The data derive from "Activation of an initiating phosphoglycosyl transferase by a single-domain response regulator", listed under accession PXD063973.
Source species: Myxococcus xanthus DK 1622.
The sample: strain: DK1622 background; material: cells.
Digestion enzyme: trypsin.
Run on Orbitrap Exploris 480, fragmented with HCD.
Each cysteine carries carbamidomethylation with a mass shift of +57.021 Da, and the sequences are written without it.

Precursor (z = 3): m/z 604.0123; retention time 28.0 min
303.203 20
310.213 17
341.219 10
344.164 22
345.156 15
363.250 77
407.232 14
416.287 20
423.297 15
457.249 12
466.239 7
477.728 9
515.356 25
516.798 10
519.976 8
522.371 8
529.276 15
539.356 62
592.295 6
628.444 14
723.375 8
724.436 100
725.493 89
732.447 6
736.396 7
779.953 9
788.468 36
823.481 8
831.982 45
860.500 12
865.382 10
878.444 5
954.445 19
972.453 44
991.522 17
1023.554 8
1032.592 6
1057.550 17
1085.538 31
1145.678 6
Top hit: FSQPRPDGSLPIVLVGK
Conf.: 0.99
PTMs: none | Error: +0.1 ppm | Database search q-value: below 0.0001 | From protein: Penicillin-binding protein activator LpoB (MXAN_5684, Q1D0K1) | Residues: 65-81
Fragment matches: 303.203 (y3), 416.287 (y4), 515.356 (y5), 628.444 (y6), 725.493 (y7), 363.250 (y7^2), 724.436 (y14^2), 788.468 (y15^2), 831.982 (y16^2), 972.453 (b9), 1085.538 (b10), 779.953 (y15-NH3^2), 345.156 (b3-H2O), 954.445 (b9-H2O), 477.728 (b9-H2O^2), 1057.550 (a10), 310.213 (internal PIV), 423.297 (internal LPIV), 466.239 (internal PRPD)